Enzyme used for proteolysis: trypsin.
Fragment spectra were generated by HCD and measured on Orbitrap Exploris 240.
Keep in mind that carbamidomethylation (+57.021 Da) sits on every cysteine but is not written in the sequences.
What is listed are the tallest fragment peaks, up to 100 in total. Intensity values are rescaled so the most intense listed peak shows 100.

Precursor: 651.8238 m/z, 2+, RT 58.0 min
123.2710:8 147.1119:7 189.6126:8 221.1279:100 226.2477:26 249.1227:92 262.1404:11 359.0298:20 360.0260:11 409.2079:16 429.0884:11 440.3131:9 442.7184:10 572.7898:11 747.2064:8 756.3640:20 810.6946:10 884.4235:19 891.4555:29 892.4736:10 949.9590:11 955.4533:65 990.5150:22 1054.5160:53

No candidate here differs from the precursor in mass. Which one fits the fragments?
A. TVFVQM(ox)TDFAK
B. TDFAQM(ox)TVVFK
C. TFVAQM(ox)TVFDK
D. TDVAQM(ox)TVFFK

C.

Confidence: 0.99
Fragment ions: [(147.11, "y1+"), (262.14, "y2+"), (409.21, "y3+"), (756.36, "y6+"), (884.42, "y7+"), (442.72, "y7++"), (955.45, "y8+"), (1054.52, "y9+"), (249.12, "b2+"), (891.46, "y8-CH4SO+"), (221.13, "a2+")]